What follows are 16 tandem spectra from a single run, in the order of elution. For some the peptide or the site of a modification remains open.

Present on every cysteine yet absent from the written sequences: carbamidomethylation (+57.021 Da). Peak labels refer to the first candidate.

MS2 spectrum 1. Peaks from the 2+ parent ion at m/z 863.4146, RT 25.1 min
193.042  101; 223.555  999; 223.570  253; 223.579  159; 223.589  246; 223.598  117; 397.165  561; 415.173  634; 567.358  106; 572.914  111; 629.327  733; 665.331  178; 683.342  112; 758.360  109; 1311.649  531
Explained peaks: {"629.327": "y6", "758.360": "y7", "1311.649": "y12", "415.173": "b3", "397.165": "b3-H2O"}
ID: NYHPDVNKEPGAEQK - 60% or none of these - 40%

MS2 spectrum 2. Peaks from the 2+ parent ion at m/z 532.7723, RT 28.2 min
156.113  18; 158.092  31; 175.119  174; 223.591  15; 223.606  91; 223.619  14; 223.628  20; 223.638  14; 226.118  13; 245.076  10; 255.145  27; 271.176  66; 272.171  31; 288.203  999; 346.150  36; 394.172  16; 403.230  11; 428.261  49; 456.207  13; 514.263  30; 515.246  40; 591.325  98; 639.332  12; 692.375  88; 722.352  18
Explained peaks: {"175.119": "y1", "272.171": "y2", "428.261": "y4", "591.325": "y5", "692.375": "y6", "245.076": "b2", "158.092": "y1-NH3", "255.145": "y2-NH3", "456.207": "b4-H2O"}
ID: EDKTYGVPR - 99%
Theoretical neutral mass: 1063.5298 Da
Precursor error: +0.2 ppm
Explained intensity: 27%
Protein's organism: Cajanus cajan

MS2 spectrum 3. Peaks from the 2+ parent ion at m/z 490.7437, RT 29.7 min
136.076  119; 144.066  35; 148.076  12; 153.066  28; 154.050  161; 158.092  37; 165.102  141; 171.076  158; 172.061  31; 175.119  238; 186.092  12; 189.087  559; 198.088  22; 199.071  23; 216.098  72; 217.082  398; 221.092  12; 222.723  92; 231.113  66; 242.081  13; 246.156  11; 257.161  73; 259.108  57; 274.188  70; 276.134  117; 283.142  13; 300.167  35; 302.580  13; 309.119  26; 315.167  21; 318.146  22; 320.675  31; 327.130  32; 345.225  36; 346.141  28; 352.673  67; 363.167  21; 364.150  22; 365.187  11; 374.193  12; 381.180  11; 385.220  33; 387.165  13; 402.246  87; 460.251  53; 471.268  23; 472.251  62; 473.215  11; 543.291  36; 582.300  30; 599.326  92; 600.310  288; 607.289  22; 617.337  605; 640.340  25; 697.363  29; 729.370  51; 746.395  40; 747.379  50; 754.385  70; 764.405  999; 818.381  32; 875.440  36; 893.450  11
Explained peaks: {"175.119": "y1", "274.188": "y2", "402.246": "y3", "617.337": "y5", "764.405": "y6", "893.450": "y7", "217.082": "b2", "364.150": "b3", "158.092": "y1-NH3", "257.161": "y2-NH3", "385.220": "y3-NH3", "471.268": "y4-H2O", "472.251": "y4-NH3", "599.326": "y5-H2O", "600.310": "y5-NH3", "300.167": "y5-H2O^2", "746.395": "y6-H2O", "747.379": "y6-NH3", "374.193": "y6-NH3^2", "875.440": "y7-H2O", "199.071": "b2-H2O", "346.141": "b3-H2O", "189.087": "a2", "198.088": "int(QS-H2O)", "216.098": "int(QS)", "276.134": "int(FQ)", "315.167": "int(SQV)", "363.167": "int(FQS)"}
ID: SEFQSQVR - 99%
Theoretical neutral mass: 979.4723 Da
Precursor error: +0.5 ppm
Explained intensity: 72%
Protein's organism: Cajanus cajan
Probable co-eluting peptide: YGGPM[Oxidation]DVAR [z=2] - b2 221.092, y2 246.156, y3 345.225, y4 460.251, y5 607.289, y8 818.381

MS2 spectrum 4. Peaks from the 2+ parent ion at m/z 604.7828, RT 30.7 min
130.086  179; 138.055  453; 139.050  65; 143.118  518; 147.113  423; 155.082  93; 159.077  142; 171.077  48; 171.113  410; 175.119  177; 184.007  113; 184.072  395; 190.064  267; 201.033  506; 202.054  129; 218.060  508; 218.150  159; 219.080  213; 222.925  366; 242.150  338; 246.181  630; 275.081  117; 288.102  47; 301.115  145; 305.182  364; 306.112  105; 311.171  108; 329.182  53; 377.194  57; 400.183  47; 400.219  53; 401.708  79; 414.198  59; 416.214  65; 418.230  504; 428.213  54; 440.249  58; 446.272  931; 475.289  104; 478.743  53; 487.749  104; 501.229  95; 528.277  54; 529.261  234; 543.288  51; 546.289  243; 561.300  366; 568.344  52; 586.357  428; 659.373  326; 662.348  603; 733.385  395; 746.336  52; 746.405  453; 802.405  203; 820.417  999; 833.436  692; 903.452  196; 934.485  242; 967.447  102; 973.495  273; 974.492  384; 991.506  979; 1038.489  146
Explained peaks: {"147.113": "y1", "246.181": "y2", "418.230": "y4", "546.289": "y5", "659.373": "y6", "746.405": "y7", "833.436": "y8", "934.485": "y9", "991.506": "y10", "218.060": "b2", "275.081": "b3", "130.086": "y1-NH3", "400.219": "y4-H2O", "528.277": "y5-H2O", "529.261": "y5-NH3", "973.495": "y10-H2O", "190.064": "a2", "301.115": "int(QGD)", "311.171": "int(SLQ-H2O)", "329.182": "int(SLQ)", "400.183": "int(QGDV)", "414.198": "int(LQGD)", "416.214": "int(SSLQ)"}
ID: GCGTSSLQGDVK - 99%
Theoretical neutral mass: 1207.5503 Da
Precursor error: +0.6 ppm
Explained intensity: 40%
Protein's organism: Cajanus cajan

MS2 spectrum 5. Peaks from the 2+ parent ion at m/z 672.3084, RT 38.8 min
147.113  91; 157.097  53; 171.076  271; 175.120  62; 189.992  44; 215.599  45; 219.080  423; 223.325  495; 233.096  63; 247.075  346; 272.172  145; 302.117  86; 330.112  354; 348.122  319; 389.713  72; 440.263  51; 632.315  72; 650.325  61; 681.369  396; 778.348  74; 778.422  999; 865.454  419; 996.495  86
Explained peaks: {"147.113": "y1", "440.263": "y4", "681.369": "y7", "778.422": "y8", "389.713": "y8^2", "865.454": "y9", "996.495": "y10", "247.075": "b2", "348.122": "b3", "330.112": "b3-H2O", "219.080": "a2", "157.097": "int(GV)", "233.096": "int(MT)"}
ID: DMTMSPPGSHGVK - 99%
Theoretical neutral mass: 1342.6010 Da
Precursor error: +1.0 ppm
Explained intensity: 73%
Protein's organism: Cajanus cajan

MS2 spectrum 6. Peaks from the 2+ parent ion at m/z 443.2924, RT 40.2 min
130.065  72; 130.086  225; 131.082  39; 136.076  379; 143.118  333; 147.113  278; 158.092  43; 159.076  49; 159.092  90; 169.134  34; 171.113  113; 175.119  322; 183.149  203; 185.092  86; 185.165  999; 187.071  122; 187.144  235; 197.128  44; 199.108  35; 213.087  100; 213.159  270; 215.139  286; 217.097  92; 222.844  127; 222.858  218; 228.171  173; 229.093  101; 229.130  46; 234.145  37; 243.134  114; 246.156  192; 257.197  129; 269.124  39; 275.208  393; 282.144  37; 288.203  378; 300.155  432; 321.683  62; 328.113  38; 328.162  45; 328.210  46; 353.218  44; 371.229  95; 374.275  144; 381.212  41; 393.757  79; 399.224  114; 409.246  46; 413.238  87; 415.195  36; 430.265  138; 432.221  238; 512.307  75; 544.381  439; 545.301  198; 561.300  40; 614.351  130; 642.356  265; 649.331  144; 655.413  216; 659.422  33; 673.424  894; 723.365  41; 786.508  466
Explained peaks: {"147.113": "y1", "275.208": "y2", "374.275": "y3", "544.381": "y5", "673.424": "y6", "786.508": "y7", "393.757": "y7^2", "213.159": "b2", "399.224": "b4", "512.307": "b5", "130.086": "y1-NH3", "257.197": "y2-H2O", "655.413": "y6-H2O", "328.210": "y6-H2O^2", "381.212": "b4-H2O", "185.165": "a2", "371.229": "a4", "143.118": "int(GL-CO)", "159.076": "int(EG-CO)", "171.113": "int(GL)", "187.071": "int(EG)", "215.139": "int(LE-CO)", "228.171": "int(VK)", "243.134": "int(LE)", "282.144": "int(LEG-H2O)", "300.155": "int(LEG)", "413.238": "int(LEGL)"}
ID: VLEGLVKK - 99%
Theoretical neutral mass: 884.5695 Da
Precursor error: +0.8 ppm
Explained intensity: 60%
Protein's organism: Cajanus cajan

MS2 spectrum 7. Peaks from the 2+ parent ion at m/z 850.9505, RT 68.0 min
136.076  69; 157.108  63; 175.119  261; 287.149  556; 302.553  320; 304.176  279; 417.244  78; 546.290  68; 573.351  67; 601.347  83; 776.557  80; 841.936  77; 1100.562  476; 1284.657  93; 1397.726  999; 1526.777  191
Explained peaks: {"175.119": "y1", "417.244": "y3", "546.290": "y4", "1100.562": "y9", "304.176": "b2", "601.347": "b5", "1284.657": "b11", "1397.726": "b12", "1526.777": "b13", "157.108": "y1-H2O", "287.149": "b2-NH3", "573.351": "a5", "841.936": "precursor-H2O^2"}
ID: FRPSIPLSQEELER - 90%
Theoretical neutral mass: 1699.8893 Da
Precursor error: -1.7 ppm
Explained intensity: 88%
Protein's organism: Cajanus cajan

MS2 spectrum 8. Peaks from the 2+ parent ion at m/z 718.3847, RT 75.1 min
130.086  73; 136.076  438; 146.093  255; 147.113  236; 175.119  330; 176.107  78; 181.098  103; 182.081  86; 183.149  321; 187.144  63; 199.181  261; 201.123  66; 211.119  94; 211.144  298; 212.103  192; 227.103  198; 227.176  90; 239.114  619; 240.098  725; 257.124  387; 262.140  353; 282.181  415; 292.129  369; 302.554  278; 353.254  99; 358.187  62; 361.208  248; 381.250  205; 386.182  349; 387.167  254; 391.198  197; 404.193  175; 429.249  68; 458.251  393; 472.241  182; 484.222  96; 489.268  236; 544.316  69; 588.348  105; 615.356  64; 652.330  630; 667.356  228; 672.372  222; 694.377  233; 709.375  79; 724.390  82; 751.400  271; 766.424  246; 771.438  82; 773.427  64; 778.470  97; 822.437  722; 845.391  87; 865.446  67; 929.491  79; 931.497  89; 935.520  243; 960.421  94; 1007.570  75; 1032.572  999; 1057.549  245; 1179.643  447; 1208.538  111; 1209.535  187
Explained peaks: {"147.113": "y1", "262.140": "y2", "361.208": "y3", "489.268": "y4", "652.330": "y5", "751.400": "y6", "822.437": "y7", "935.520": "y8", "1032.572": "y9", "1179.643": "y10", "257.124": "b2", "404.193": "b3", "130.086": "y1-NH3", "472.241": "y4-NH3", "239.114": "b2-H2O", "240.098": "b2-NH3", "386.182": "b3-H2O", "387.167": "b3-NH3", "484.222": "b4-NH3", "667.356": "b6-H2O", "766.424": "b7-H2O", "929.491": "b8-H2O", "1057.549": "b9-H2O", "709.375": "precursor-H2O^2", "183.149": "int(PL-CO)", "211.144": "int(PL)", "282.181": "int(PLA)", "292.129": "int(YQ)", "381.250": "int(PLAV)", "391.198": "int(VYQ)", "429.249": "int(FPLA)", "544.316": "int(PLAVY)", "672.372": "int(PLAVYQ)", "136.076": "Imm-Y"}
ID: QQFPLAVYQVDK - 99%
Theoretical neutral mass: 1434.7507 Da
Precursor error: +2.9 ppm
Explained intensity: 72%
Protein's organism: Cajanus cajan

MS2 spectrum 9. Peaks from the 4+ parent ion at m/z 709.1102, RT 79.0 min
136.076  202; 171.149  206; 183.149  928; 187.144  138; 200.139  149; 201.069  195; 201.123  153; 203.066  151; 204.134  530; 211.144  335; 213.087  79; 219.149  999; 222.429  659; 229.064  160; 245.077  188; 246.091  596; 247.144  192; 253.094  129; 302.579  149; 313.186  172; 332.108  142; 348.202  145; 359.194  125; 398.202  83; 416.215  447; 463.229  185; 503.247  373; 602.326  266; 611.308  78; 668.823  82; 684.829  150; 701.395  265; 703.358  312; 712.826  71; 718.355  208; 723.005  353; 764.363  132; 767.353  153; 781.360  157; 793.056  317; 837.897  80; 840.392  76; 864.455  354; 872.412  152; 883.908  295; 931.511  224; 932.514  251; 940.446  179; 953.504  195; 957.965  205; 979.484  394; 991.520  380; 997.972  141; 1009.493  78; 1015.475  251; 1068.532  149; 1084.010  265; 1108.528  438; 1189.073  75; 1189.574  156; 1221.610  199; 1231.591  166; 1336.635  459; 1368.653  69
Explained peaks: {"204.134": "y2", "416.215": "y4", "503.247": "y5", "703.358": "y7", "953.504": "y9", "1068.532": "y10", "1231.591": "y11", "1368.653": "y12", "684.829": "y12^2", "957.965": "y18^2", "1015.475": "y19^2", "1084.010": "y20^2", "723.005": "y20^3", "1189.073": "y22^2", "793.056": "y22^3", "247.144": "b2", "1009.493": "b18^2", "398.202": "y4-H2O", "219.149": "a2", "348.202": "int(PLH)", "463.229": "int(PLHD)", "136.076": "Imm-Y", "1189.574": "y22^2 isotope"}
ID: VFPIPLHDSSGTTLHYDHLSISPDGK - 99%
Theoretical neutral mass: 2832.4083 Da
Precursor error: +1.2 ppm
Explained intensity: 38%
Protein's organism: Cajanus cajan
Probable co-eluting peptide: MNLSDEVDLEDYVSRPDK [z=3] - b2 246.091, y3 359.194, y5 602.326, y6 701.395, y7 864.455, y8 979.484, y9 1108.528, y10 1221.610, y11 1336.635

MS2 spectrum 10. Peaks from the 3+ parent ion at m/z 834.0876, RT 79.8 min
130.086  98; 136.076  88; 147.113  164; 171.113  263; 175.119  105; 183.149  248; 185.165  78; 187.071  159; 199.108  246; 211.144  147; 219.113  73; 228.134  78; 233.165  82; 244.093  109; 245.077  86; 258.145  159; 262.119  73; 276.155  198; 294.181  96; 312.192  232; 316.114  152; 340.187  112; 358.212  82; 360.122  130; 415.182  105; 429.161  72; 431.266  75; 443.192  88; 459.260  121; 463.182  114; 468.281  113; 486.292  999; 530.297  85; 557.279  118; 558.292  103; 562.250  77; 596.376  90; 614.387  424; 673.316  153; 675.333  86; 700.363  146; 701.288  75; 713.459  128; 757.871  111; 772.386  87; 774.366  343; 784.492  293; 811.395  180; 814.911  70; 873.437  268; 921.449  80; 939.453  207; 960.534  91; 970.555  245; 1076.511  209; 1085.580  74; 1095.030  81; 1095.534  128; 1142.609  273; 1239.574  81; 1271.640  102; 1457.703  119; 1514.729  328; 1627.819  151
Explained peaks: {"147.113": "y1", "276.155": "y2", "486.292": "y4", "614.387": "y5", "713.459": "y6", "784.492": "y7", "970.555": "y9", "1085.580": "y10", "1142.609": "y11", "1271.640": "y12", "1457.703": "y14", "1514.729": "y15", "757.871": "y15^2", "1627.819": "y16", "921.449": "y18^2", "1095.030": "y21^2", "199.108": "b2", "312.192": "b3", "459.260": "b4", "530.297": "b5", "774.366": "b7", "873.437": "b8", "130.086": "y1-NH3", "258.145": "y2-H2O", "468.281": "y4-H2O", "596.376": "y5-H2O", "294.181": "b3-H2O", "171.113": "a2", "431.266": "a4", "183.149": "int(PI-CO)", "187.071": "int(GE)", "211.144": "int(PI)", "219.113": "int(FA)", "228.134": "int(LGG)", "244.093": "int(GGE)", "245.077": "int(ED)", "316.114": "int(AED)", "340.187": "int(PIE)", "358.212": "int(PIF)", "415.182": "int(AEDV)", "463.182": "int(FAED)", "558.292": "int(PIFAE)", "673.316": "int(PIFAED)", "1095.534": "y21^2 isotope"}
ID: TPIFAEDVLGGEEGDGEAVKPIEK - 99%
Theoretical neutral mass: 2499.2381 Da
Precursor error: +1.2 ppm
Explained intensity: 78%
Protein's organism: Cajanus cajan

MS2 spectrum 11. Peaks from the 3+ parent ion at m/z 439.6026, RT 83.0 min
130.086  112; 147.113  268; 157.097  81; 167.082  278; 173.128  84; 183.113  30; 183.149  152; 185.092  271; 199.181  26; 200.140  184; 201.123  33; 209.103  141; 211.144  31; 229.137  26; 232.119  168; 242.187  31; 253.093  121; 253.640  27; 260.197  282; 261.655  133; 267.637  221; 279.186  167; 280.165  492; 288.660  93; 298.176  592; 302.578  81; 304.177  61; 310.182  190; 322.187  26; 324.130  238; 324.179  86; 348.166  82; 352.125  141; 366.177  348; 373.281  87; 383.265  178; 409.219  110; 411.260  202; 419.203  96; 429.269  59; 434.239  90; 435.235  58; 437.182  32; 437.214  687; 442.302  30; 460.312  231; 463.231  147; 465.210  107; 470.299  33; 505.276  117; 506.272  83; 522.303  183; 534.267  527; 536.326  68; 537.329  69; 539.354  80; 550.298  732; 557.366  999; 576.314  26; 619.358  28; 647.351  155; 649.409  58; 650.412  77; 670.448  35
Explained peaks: {"147.113": "y1", "260.197": "y2", "373.281": "y3", "460.312": "y4", "557.366": "y5", "279.186": "y5^2", "670.448": "y6", "366.177": "b3", "437.214": "b4", "550.298": "b5", "647.351": "b6", "324.179": "b6^2", "130.086": "y1-NH3", "242.187": "y2-H2O", "442.302": "y4-H2O", "539.354": "y5-H2O", "348.166": "b3-H2O", "419.203": "b4-H2O", "201.123": "a2", "409.219": "a4", "522.303": "a5", "619.358": "a6", "157.097": "int(PS-CO)", "167.082": "int(PS-H2O)", "183.149": "int(LP-CO)", "185.092": "int(PS)", "209.103": "int(HA)", "211.144": "int(LP)", "253.093": "int(DH)", "280.165": "int(LPS-H2O)", "298.176": "int(LPS)", "322.187": "int(HAL)", "324.130": "int(DHA)", "411.260": "int(LPSL)"}
ID: IDHALPLPSLLK - 99%
Theoretical neutral mass: 1315.7864 Da
Precursor error: -0.3 ppm
Explained intensity: 70%
Protein's organism: Cajanus cajan

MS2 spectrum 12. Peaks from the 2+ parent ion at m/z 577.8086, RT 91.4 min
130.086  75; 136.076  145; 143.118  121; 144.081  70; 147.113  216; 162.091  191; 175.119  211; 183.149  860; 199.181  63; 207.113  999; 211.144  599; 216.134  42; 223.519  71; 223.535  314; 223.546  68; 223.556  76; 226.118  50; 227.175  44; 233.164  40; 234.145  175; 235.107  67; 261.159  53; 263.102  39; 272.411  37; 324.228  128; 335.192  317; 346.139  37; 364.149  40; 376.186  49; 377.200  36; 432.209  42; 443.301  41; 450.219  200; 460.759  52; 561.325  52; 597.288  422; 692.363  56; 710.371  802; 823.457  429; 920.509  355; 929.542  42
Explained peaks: {"147.113": "y1", "234.145": "y2", "335.192": "y3", "450.219": "y4", "597.288": "y5", "710.371": "y6", "823.457": "y7", "920.509": "y8", "460.759": "y8^2", "235.107": "b2", "130.086": "y1-NH3", "216.134": "y2-H2O", "432.209": "y4-H2O", "692.363": "y6-H2O", "207.113": "a2", "183.149": "int(PL-CO)", "199.181": "int(LL-CO)", "211.144": "int(PL)", "227.175": "int(LL)", "233.164": "int(LF-CO)", "261.159": "int(LF)", "263.102": "int(FD)", "324.228": "int(PLL)", "346.139": "int(FDT-H2O)", "364.149": "int(FDT)", "376.186": "int(LFD)"}
ID: SFPLLFDTSK - 99%
Theoretical neutral mass: 1153.6019 Da
Precursor error: +0.6 ppm
Explained intensity: 80%
Protein's organism: Cajanus cajan

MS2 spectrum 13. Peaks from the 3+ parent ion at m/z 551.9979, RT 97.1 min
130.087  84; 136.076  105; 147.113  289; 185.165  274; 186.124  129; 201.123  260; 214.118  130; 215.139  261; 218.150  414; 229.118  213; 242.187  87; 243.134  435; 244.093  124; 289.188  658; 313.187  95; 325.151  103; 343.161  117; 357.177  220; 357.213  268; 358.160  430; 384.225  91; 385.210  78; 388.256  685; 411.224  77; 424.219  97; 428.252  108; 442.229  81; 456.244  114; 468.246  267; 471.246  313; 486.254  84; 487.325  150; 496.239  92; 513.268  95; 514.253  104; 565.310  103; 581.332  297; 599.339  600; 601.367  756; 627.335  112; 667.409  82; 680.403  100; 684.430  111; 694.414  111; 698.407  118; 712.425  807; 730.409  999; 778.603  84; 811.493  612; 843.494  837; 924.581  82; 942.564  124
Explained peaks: {"147.113": "y1", "218.150": "y2", "289.188": "y3", "388.256": "y4", "487.325": "y5", "601.367": "y6", "730.409": "y7", "843.494": "y8", "942.564": "y9", "242.187": "b2", "357.213": "b3", "599.339": "b5", "712.425": "b6", "811.493": "b7", "924.581": "b8", "130.087": "y1-NH3", "201.123": "y2-NH3", "581.332": "b5-H2O", "694.414": "b6-H2O", "684.430": "a6", "186.124": "int(NV-CO)", "214.118": "int(NV)", "215.139": "int(LE-CO)", "229.118": "int(DL)", "243.134": "int(LE)", "244.093": "int(EN)", "313.187": "int(NVV)", "325.151": "int(ENV-H2O)", "343.161": "int(ENV)", "357.177": "int(LEN)", "358.160": "int(DLE)", "384.225": "int(NVVA)", "442.229": "int(ENVV)", "456.244": "int(VLEN)", "471.246": "int(DLEL)", "486.254": "int(KDLE)"}
ID: LKDLELVLENVVAAK - 99%
Theoretical neutral mass: 1652.9713 Da
Precursor error: +0.4 ppm
Explained intensity: 85%
Protein's organism: Cajanus cajan

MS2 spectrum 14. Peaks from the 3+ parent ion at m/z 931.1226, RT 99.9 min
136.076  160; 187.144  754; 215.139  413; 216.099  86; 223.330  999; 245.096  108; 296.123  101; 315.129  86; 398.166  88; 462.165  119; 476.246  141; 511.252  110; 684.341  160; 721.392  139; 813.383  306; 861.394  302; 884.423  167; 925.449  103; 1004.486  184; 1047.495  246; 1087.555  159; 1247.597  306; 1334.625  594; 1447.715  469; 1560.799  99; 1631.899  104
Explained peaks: {"476.246": "y5", "684.341": "y7", "813.383": "y8", "884.423": "y9", "1047.495": "y10", "1247.597": "y12", "1334.625": "y13", "1447.715": "y14", "1560.799": "y15", "215.139": "b2", "511.252": "b5-H2O", "187.144": "a2", "925.449": "precursor-NH3^3", "216.099": "int(ASG)", "315.129": "int(AEN)", "462.165": "int(NAM[Oxidation]E)", "136.076": "Imm-Y"}
ID: TLAENAGLNAM[Oxidation]EIISSLYAEHASGNAK - 90%
Theoretical neutral mass: 2790.3494 Da
Precursor error: -1.2 ppm
Explained intensity: 66%

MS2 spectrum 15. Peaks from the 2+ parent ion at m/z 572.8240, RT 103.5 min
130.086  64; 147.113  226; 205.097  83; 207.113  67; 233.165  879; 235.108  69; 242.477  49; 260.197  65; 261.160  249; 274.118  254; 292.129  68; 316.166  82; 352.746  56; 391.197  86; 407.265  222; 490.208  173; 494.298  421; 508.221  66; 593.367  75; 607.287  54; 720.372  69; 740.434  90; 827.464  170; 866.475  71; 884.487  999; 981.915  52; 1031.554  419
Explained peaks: {"147.113": "y1", "260.197": "y2", "407.265": "y3", "494.298": "y4", "593.367": "y5", "740.434": "y6", "827.464": "y7", "884.487": "y8", "1031.554": "y9", "261.160": "b2", "130.086": "y1-NH3", "866.475": "y8-H2O", "720.372": "b7-H2O", "233.165": "a2", "205.097": "int(FG)", "207.113": "int(SF-CO)", "235.108": "int(SF)", "274.118": "int(FGS-H2O)", "292.129": "int(FGS)", "391.197": "int(GSFV)"}
ID: IFGSFVSFLK - 99%
Theoretical neutral mass: 1143.6328 Da
Precursor error: +0.5 ppm
Explained intensity: 90%
Protein's organism: Cajanus cajan

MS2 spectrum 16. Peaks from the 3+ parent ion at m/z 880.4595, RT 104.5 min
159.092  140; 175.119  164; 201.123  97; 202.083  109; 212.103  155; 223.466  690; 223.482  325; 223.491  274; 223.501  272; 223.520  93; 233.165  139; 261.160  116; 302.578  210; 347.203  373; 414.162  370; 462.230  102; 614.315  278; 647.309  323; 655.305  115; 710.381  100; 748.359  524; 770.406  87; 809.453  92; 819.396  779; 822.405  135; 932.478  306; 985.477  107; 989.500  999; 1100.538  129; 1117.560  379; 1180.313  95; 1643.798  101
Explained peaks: {"175.119": "y1", "347.203": "y3", "462.230": "y4", "647.309": "y6", "748.359": "y7", "819.396": "y8", "932.478": "y9", "989.500": "y10", "1117.560": "y11", "1643.798": "y16", "822.405": "y16^2", "202.083": "b2", "614.315": "b6", "1100.538": "y11-NH3", "212.103": "int(PN)", "414.162": "int(PNSD)", "655.305": "int(PNSDLQ)"}
ID: NSGIELILGVPNSDLQGLATNADTAR - 90%
Theoretical neutral mass: 2638.3562 Da
Precursor error: +0.2 ppm
Explained intensity: 65%
Protein's organism: Cajanus cajan

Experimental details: Sample species: Cajanus cajan. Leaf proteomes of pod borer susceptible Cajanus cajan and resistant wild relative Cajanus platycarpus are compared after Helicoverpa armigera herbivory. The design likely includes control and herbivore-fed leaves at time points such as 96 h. The sample: material: leaf. The sample was digested using trypsin. Tandem mass spectra were obtained on Q Exactive HF.